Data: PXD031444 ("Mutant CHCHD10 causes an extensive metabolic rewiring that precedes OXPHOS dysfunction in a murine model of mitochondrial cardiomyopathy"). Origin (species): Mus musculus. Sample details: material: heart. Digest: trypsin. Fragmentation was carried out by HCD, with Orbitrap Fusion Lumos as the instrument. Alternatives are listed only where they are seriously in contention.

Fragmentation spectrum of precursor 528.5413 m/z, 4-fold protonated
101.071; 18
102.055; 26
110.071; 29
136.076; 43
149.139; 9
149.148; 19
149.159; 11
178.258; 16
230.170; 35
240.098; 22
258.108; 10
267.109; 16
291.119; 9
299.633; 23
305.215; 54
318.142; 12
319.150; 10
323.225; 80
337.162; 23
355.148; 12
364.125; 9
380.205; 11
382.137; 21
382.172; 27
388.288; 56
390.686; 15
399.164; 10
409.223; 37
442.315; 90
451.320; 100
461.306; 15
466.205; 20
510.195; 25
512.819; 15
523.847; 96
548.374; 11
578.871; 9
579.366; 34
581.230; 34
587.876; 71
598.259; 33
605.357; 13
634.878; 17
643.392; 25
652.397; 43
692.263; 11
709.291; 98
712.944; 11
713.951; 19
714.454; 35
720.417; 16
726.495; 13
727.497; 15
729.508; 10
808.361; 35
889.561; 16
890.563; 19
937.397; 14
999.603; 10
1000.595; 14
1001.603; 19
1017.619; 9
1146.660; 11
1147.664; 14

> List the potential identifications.
AQHEDQVEQYK(tmtpro)K(tmtpro), confident

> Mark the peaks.
451.320: y1
442.315: y2²⁺
523.847: y3²⁺
587.876: y4²⁺
652.397: y5²⁺
337.162: b3
466.205: b4
581.230: b5
291.119: b5²⁺
709.291: b6
355.148: b6²⁺
808.361: b7
937.397: b8
579.366: y4-NH3²⁺
643.392: y5-H2O²⁺
319.150: b3-H2O
692.263: b6-NH3
240.098: EQ-H2O internal
258.108: EQ internal
267.109: HE internal
364.125: HED-H2O internal
382.137: HED internal
510.195: QHED internal
101.071: imm. Q
102.055: imm. E
110.071: imm. H
136.076: imm. Y
305.215: whole tag

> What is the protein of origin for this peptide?
Prelamin-A/C (Lmna, P48678), residues 250 to 261.

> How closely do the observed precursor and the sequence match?
Calculation gives m/z 528.5399, hence an error of +2.7 ppm.

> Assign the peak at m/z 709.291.
Peak at m/z 709.291, assigned b6: the first 6 residues (AQHEDQ), charge 1+.